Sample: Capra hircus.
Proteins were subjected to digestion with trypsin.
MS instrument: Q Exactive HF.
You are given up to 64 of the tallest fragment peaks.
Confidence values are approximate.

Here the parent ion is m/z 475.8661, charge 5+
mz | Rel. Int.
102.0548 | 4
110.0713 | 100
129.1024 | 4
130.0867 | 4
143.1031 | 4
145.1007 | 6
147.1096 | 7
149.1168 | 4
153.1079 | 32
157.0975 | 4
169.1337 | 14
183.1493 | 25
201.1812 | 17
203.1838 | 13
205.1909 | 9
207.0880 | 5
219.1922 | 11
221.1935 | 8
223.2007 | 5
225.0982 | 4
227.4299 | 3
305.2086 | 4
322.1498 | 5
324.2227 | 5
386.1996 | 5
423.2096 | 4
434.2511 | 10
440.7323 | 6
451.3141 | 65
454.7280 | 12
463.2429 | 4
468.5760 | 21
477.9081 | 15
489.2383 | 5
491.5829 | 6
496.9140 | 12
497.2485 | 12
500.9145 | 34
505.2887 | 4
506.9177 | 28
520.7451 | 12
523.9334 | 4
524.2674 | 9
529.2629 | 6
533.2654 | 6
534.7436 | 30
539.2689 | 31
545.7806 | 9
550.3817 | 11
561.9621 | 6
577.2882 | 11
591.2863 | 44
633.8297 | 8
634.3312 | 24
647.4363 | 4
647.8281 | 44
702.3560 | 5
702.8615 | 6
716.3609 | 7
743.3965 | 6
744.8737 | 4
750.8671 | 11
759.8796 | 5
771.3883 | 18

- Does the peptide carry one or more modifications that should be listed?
  Yes, this peptide has an iTRAQ 8-plex tag on the N-terminus, carbamidomethylation on C6 and an iTRAQ 8-plex tag on K15.

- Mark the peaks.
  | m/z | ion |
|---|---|
| 102.0548 | immonium E |
| 110.0713 | immonium H |
| 207.0880 | int. HS-18 |
| 225.0982 | int. HS |
| 322.1498 | int. HSP |
| 324.2227 | y3^2 |
| 386.1996 | b4^2 |
| 434.2511 | b1 |
| 451.3141 | y1 |
| 454.7280 | b5^2 |
| 477.9081 | b9^3 |
| 505.2887 | b2 |
| 506.9177 | b10^3 |
| 524.2674 | int. HC[Carbamidomethyl]LL |
| 534.7436 | b6^2 |
| 539.2689 | b11^3 |
| 550.3817 | y2 |
| 591.2863 | b7^2 |
| 634.3312 | b3 |
| 647.4363 | y3 |
| 647.8281 | b8^2 |
| 716.3609 | b9^2 |
| 743.3965 | a4 |
| 750.8671 | b10-18^2 |
| 759.8796 | b10^2 |
| 771.3883 | b4 |

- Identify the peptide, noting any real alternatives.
  [iTRAQ8plex]-EAEHHC[Carbamidomethyl]LLHSPIPVK[iTRAQ8plex] (prob. 0.99)

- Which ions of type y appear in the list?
  y1, y2 and y3.

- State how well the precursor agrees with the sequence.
  m/z (calc) = 475.8681; error = -4.2 ppm.